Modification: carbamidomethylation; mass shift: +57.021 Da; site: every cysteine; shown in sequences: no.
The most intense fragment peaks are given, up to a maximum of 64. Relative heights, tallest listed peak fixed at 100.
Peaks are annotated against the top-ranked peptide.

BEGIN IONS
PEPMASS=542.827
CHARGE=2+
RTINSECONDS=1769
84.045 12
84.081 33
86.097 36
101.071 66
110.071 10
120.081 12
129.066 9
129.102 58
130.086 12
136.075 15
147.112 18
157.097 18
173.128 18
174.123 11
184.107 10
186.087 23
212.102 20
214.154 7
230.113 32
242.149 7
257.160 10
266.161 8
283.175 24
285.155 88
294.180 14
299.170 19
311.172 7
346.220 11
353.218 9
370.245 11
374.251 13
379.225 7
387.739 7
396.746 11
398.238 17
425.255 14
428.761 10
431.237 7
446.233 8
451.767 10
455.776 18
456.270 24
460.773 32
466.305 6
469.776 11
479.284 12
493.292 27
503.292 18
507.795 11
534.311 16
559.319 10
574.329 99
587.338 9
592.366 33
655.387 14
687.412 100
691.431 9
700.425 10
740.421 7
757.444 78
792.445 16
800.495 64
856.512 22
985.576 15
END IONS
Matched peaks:
y1 +K: 147.11
y3 +RA: 374.25
y4 +E: 503.29
y5 +A: 574.33
y6 +I: 687.41
y7 +L: 800.50
y9 +GQ: 985.58
y9²⁺: 493.29
b2 +VG: 157.10
b3 +Q: 285.16
b4 +L: 398.24
b9²⁺: 469.78
y1-NH3: 130.09
y8-H2O²⁺: 455.78
y8-NH3²⁺: 456.27
a2: 129.10
a3: 257.16
a4: 370.25
prec-NH3²⁺: 534.31
internal-GQ: 186.09
internal-QL-CO: 214.15
internal-QL: 242.15
internal-GQL: 299.17
imm E-H2O: 84.05
imm K-NH3: 84.08
imm L/I: 86.10
imm Q: 101.07
Sequences that fit: {"VGQLIAERAK": "99%"}
Modifications: none
Formula: C47H85N15O14
Calculated mass: 1083.6400 Da
Share of listed intensity explained: 60%
Cleavages seen: 8 of 9
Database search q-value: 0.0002
Residues the ladder does not order: R8-A9

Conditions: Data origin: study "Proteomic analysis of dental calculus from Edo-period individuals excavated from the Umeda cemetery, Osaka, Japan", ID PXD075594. Conditions of this sample: organism: Homo sapiens; material: dental calculus (archaeological). Protein digestion was performed with trypsin. How were the spectra acquired? On Q Exactive Plus, using HCD.